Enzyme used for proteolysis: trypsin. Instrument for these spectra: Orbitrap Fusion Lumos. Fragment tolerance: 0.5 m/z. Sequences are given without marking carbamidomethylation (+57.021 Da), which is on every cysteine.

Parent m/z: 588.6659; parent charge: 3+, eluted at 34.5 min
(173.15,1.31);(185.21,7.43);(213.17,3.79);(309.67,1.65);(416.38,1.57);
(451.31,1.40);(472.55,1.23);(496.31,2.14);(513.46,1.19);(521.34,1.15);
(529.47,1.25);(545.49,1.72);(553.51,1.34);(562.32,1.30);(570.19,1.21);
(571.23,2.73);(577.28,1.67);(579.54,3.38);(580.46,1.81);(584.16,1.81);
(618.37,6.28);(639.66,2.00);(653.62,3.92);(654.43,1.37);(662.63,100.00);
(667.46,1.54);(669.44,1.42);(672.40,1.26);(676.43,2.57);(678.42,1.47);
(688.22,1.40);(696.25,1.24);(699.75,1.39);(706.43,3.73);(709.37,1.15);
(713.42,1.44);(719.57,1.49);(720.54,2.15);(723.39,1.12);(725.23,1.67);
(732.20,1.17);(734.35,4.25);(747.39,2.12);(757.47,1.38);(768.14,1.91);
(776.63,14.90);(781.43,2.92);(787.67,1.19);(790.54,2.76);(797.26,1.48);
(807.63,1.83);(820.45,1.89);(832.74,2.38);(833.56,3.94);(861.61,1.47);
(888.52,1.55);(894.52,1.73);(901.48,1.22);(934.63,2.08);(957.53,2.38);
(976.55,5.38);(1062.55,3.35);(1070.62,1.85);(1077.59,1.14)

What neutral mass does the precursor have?
Neutral mass = 3 × (m/z − 1.00728) = 1762.976 Da.

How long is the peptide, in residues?
15 residues.

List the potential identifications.
VILDPRLPIEPTMNR
Conf.: firm

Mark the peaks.
y11++ = 662.63; y13++ = 776.63; a2 = 185.21; y5 = 618.37; y11-H2O++ = 653.62; b2 = 213.17; b7-NH3 = 790.54; b6-H2O = 676.43; y8 = 957.53; y6 = 747.39

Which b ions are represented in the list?
b2.

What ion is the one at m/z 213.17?
Ion b2 is the peak at m/z 213.17: the first 2 residues (VI), charge 1+.